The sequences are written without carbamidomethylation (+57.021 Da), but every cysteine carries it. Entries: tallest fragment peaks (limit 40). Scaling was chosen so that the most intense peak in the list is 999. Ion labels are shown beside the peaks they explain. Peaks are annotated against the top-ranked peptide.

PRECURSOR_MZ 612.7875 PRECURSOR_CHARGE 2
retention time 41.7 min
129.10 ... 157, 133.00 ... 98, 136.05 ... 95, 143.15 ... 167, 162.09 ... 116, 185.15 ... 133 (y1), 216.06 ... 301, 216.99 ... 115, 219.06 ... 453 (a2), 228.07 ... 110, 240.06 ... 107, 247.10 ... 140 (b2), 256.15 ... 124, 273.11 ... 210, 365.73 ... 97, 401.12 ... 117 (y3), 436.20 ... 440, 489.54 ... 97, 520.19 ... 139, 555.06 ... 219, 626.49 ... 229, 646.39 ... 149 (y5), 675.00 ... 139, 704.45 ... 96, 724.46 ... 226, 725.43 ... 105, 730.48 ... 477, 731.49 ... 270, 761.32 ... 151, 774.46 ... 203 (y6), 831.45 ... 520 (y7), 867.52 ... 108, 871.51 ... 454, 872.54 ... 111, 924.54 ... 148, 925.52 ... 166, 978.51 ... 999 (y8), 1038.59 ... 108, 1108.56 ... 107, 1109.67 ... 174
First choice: FVFGQNMSER(+10)
Estimated probability: 0.99
Also possible: -
Mods: a heavy SILAC label on R10
Molecular formula: C47[13C]6H79N11[15N]4O16S
Monoisotopic mass: 1223.5633 Da
Share of listed intensity explained: 32%
Bond coverage: 6 of 9
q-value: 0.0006
From protein: Ran-binding protein 3 (RANBP3, Q9H6Z4)
Taxon: Homo sapiens

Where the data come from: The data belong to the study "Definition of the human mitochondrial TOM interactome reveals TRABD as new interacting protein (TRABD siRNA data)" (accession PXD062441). The sample was obtained from Homo sapiens. Recorded for this sample: strain: HEK293 Flp-In T-REx; material: whole cell lysate; medium: SILAC DMEM high glucose with 10% dialyzed FBS; time: 72 h after siRNA transfection; silac mix: TRABD siRNA versus non-targeting siRNA. Protease for the digest: trypsin. Precursors were fragmented using HCD; instrument: Orbitrap Ascend. Fragment masses are of low resolution, good to about 0.5 m/z.